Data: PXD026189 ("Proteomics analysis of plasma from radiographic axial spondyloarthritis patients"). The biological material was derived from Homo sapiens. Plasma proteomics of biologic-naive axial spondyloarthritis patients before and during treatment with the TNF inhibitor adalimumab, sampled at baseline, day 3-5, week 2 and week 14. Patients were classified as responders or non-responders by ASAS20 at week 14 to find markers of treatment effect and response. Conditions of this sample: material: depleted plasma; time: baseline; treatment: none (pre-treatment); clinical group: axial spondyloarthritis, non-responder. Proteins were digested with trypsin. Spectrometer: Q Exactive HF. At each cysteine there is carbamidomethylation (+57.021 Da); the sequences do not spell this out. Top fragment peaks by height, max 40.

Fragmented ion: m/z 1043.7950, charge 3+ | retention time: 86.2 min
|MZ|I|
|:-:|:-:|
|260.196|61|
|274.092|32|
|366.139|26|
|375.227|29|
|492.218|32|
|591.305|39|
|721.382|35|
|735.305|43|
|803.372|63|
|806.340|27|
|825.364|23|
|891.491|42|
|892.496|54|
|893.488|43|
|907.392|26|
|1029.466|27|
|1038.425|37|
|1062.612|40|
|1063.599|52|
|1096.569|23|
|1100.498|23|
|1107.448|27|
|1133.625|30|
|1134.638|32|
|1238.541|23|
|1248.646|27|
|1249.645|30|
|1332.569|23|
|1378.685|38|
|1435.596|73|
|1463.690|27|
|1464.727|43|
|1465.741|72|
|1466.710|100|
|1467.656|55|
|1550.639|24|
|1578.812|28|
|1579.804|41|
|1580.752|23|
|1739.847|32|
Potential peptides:
1. YRGDQDATMSILDISMMTGFAPDTDDLK with a sodium ion in place of a proton (+21.982 Da) (unlocalised) (prob. 40%)
Precursor neutral mass: 3128.363 Da
Ions assigned: {"260.196": "y2", "375.227": "y3", "591.305": "y5", "825.364": "y7", "1100.498": "y10", "1332.569": "y12", "1550.639": "y14", "492.218": "b4", "735.305": "b6", "806.340": "b7", "907.392": "b8", "1038.425": "b9", "1238.541": "b11", "1435.596": "b26^2", "1107.448": "b10-H2O"}